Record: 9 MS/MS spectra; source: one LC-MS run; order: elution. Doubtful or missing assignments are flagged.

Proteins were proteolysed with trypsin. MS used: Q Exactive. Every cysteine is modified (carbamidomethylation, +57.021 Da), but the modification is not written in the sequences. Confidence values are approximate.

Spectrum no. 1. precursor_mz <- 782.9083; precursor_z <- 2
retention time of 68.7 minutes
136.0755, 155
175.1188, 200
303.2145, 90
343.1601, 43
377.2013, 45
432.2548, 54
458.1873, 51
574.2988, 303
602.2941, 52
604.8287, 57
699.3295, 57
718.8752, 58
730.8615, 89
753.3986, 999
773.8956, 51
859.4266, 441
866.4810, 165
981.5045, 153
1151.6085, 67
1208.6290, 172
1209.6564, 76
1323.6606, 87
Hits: unknown
Precursor neutral mass: 1563.802 Da

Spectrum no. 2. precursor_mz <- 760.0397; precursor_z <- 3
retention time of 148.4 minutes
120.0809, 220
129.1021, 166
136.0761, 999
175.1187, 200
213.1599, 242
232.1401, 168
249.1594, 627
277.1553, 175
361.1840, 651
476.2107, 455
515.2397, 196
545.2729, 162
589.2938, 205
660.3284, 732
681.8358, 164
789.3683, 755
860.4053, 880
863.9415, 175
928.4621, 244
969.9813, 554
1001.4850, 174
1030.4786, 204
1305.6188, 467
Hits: unassigned
Precursor neutral mass: 2277.097 Da

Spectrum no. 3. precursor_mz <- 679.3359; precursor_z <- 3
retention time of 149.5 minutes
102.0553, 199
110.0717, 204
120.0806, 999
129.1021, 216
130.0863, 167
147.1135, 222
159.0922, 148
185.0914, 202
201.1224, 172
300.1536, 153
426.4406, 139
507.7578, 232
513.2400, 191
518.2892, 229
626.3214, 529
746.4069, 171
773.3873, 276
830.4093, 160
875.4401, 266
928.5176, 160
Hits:
1. [+43.0058]-TRPDIFGTTEEEVSNAVK [0.40]
Precursor neutral mass: 2034.986 Da
Peak assignments: y1 = 147.1135 | y5 = 518.2892 | y8 = 875.4401 | b4 = 513.2400 | b5 = 626.3214 | b6 = 773.3873 | b7 = 830.4093 | y1-H2O = 129.1021 | y1-NH3 = 130.0863 | imm E = 102.0553 | imm F = 120.0806

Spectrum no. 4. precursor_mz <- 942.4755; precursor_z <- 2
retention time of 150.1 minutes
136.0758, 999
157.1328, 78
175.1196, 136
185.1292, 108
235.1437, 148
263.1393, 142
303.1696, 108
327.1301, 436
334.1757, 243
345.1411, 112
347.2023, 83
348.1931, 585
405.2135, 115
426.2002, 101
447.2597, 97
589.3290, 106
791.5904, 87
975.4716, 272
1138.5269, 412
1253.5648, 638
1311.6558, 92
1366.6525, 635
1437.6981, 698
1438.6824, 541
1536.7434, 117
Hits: unassigned
Precursor neutral mass: 1882.936 Da

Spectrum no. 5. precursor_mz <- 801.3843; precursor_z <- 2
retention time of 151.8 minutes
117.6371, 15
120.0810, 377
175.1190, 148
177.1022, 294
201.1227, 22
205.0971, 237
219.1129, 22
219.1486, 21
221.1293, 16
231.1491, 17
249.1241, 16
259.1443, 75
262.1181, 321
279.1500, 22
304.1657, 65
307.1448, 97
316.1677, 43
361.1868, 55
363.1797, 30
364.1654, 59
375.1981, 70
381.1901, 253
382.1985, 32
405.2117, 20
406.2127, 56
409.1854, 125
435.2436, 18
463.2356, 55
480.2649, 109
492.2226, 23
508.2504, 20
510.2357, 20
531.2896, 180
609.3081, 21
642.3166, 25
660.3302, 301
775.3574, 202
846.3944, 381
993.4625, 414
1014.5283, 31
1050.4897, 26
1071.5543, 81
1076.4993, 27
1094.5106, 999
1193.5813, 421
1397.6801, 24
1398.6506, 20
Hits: no peptide assigned
Precursor neutral mass: 1600.754 Da

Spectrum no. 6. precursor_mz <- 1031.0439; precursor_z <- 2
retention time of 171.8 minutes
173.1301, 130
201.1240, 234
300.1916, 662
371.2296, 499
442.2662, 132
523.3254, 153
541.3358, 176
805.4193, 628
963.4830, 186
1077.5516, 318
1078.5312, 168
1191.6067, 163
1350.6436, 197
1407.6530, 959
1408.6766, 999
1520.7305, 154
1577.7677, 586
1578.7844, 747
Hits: not identified
Precursor neutral mass: 2060.073 Da

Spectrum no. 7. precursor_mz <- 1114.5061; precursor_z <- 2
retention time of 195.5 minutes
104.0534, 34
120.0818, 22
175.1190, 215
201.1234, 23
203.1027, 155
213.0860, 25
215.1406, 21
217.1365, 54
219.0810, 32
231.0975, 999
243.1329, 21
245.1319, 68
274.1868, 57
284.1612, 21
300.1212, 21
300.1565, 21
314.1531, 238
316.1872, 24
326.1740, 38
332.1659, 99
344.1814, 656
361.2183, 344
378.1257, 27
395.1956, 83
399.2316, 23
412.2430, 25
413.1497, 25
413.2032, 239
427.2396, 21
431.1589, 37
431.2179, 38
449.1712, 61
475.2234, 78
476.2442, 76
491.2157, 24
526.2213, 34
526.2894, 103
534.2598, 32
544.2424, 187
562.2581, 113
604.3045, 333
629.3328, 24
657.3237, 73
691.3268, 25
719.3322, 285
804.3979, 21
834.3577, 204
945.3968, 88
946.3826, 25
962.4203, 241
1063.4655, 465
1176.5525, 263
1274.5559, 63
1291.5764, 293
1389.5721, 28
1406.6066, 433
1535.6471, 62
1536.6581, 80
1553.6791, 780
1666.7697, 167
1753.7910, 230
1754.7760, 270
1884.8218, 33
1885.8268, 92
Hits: no peptide assigned
Precursor neutral mass: 2226.998 Da

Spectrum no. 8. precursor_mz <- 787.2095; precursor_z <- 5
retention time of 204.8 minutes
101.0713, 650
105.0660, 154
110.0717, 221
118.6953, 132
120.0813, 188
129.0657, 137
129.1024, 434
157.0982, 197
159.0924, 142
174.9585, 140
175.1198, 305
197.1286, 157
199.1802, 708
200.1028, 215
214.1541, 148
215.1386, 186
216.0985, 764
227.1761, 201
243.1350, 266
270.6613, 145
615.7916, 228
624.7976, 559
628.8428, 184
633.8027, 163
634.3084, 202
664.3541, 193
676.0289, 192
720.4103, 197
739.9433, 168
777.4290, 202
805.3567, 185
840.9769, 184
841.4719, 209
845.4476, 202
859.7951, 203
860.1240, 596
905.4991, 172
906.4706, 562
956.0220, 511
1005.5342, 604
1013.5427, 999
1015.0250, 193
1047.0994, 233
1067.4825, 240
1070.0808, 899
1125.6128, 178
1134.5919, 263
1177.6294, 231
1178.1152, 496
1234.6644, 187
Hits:
1. ELLLHQESDNSAQLSQIDTEQLLAHLVEAE[+14.0157]M[+15.9949]IKR [0.30]
2. ELLLHQESDNSAQLSQIDTEQLLAHLVEAEM[+15.9949]IK[+14.0157]R [0.10]
Too few site-determining ions to place the modification firmly.
Precursor neutral mass: 3931.011 Da
Peak assignments, taking the likeliest candidate: y1 = 175.1198 | y6 = 777.4290 | y7 = 906.4706 | y8 = 1005.5342 | y12(2+) = 720.4103 | y14(2+) = 840.9769 | y15(2+) = 905.4991 | y16(2+) = 956.0220 | y17(2+) = 1013.5427 | y17(3+) = 676.0289 | y18(2+) = 1070.0808 | y20(2+) = 1177.6294 | b2 = 243.1350 | b11(2+) = 633.8027 | y19-NH3(2+) = 1125.6128 | b7-H2O = 845.4476 | b11-H2O(2+) = 624.7976 | a2 = 215.1386 | int LL-CO = 199.1802 | int AQ = 200.1028 | int SQ = 216.0985 | int LL = 227.1761 | imm Q = 101.0713 | imm H = 110.0717 | b11(2+) 13C = 634.3084 | y14(2+) 13C = 841.4719

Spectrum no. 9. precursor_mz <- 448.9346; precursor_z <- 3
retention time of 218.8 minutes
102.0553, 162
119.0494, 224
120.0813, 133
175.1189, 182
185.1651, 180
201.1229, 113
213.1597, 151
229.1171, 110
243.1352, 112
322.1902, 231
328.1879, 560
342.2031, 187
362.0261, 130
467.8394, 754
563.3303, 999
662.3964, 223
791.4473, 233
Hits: unidentified
Precursor neutral mass: 1343.782 Da